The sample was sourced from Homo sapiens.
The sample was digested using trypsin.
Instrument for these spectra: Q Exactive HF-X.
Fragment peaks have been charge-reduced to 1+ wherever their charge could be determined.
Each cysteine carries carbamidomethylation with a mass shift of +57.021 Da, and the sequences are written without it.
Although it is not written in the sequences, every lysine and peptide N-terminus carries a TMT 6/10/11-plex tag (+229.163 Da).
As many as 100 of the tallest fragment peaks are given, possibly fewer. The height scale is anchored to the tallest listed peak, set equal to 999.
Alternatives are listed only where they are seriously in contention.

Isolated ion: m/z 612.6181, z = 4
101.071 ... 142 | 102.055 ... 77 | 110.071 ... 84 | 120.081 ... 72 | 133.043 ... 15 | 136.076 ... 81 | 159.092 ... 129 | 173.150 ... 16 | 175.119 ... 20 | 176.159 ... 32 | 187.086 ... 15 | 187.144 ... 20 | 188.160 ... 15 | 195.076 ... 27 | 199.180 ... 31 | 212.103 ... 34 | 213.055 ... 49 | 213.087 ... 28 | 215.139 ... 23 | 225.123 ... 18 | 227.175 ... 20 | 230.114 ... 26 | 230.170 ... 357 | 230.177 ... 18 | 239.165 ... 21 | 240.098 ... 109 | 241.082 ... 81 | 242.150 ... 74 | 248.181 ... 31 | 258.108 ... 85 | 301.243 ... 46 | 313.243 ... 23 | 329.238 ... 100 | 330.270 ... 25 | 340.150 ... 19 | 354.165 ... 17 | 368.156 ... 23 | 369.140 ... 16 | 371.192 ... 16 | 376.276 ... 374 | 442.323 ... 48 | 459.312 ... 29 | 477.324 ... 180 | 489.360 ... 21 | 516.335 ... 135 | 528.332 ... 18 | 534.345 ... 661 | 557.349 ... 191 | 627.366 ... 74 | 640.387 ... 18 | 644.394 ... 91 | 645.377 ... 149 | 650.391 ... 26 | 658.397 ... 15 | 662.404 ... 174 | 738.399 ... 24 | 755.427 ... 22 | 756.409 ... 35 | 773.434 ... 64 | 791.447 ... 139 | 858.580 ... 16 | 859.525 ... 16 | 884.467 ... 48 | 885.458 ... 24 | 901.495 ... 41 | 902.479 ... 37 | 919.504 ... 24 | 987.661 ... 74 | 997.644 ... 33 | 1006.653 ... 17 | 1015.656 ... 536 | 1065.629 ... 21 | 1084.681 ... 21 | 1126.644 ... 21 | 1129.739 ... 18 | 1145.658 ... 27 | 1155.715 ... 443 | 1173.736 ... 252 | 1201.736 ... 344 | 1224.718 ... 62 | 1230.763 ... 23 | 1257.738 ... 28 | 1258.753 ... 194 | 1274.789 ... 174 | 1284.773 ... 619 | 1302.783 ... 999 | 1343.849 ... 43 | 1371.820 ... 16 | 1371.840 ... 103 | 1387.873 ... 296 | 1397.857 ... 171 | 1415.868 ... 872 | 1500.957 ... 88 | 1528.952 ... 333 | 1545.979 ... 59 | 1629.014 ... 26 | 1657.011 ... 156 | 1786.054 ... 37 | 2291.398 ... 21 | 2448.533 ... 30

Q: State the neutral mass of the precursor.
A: First m/z − 1.00728, then × 4: 2446.443 Da.

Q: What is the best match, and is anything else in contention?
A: VLDTKWTLLQEQGTK
Posterior probability: 99%

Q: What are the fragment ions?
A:
  1302.783 b7
  1415.868 b8
  534.345 y3
  1284.773 b7-H2O
  1015.656 b5
  376.276 y1
  230.170 intact tag
  1201.736 b6
  1528.952 b9
  1387.873 a8
  1173.736 a6
  557.349 b3
  477.324 y2
  1274.789 a7
  662.404 y4
  1397.857 b8-H2O
  1657.011 b10
  645.377 y4-NH3
  101.071 immonium Q
  791.447 y5
  516.335 y3-H2O
  159.092 immonium W
  240.098 internal QE-H2O
  329.238 b1
  644.394 y4-H2O
  1500.957 a9
  258.108 internal QE
  102.055 immonium E
  987.661 a5
  242.150 internal LQ
  773.434 y5-H2O
  442.323 b2
  301.243 a1
  901.495 y6-H2O
  1786.054 b11
  902.479 y6-NH3
  997.644 b5-H2O
  199.180 internal LL-CO
  459.312 y2-H2O
  1629.014 a10
  230.114 internal QE-CO
  919.504 y6
  215.139 internal TL
  239.165 y2++
  187.144 internal TL-CO
  227.175 internal LL
  640.387 b4-H2O
  371.192 internal LQE
  658.397 b4

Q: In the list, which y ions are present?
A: y1, y2, y3, y4, y5 and y6.

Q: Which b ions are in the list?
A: b1, b2, b3, b4, b5, b6, b7, b8, b9, b10 and b11.

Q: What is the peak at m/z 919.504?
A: m/z 919.504: y6, the last 6 residues (QEQGTK), charge 1+.

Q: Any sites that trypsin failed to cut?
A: 1: after K5.